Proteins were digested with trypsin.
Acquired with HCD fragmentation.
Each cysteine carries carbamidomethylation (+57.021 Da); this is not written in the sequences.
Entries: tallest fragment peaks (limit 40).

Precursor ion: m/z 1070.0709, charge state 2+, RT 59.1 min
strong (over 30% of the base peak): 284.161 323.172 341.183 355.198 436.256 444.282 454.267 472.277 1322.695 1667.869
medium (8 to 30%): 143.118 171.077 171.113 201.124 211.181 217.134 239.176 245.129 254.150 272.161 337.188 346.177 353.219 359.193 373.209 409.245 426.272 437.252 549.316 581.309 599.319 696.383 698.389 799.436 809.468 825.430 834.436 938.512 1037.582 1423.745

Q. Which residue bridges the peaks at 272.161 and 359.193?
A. Spacing 87.032 -> serine (S), residue mass 87.032.

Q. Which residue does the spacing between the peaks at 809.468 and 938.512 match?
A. The spacing comes out at 129.044. That corresponds to glutamate (E), residue mass 129.043.

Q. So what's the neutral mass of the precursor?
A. Multiplying (m/z − 1.00728) by 2 gives a neutral mass of 2138.127 Da.

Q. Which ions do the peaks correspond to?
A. 549.316 is y4, 696.383 is y5, 809.468 is y6, 938.512 is y7, 1037.582 is y8, 1322.695 is y11, 1423.745 is y12, 1667.869 is y14, 834.436 is y14^2+, 171.113 is b2, 272.161 is b3, 359.193 is b4, 472.277 is b5, 825.430 is y14-H2O^2+, 254.150 is b3-H2O, 341.183 is b4-H2O, 454.267 is b5-H2O, 698.389 is b7-H2O, 799.436 is b8-H2O, 143.118 is a2, 444.282 is a5, 201.124 is int. VT, 217.134 is int. PF-CO, 245.129 is int. PF, 346.177 is int. PFT

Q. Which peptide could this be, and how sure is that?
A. AVTSLPFTPGMVELFNFIR
Probability: 99%

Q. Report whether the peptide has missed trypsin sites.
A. No missed cleavages.

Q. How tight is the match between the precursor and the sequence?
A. Expected m/z 1070.0690; deviation +1.8 ppm.

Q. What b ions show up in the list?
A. b2, b3, b4 and b5.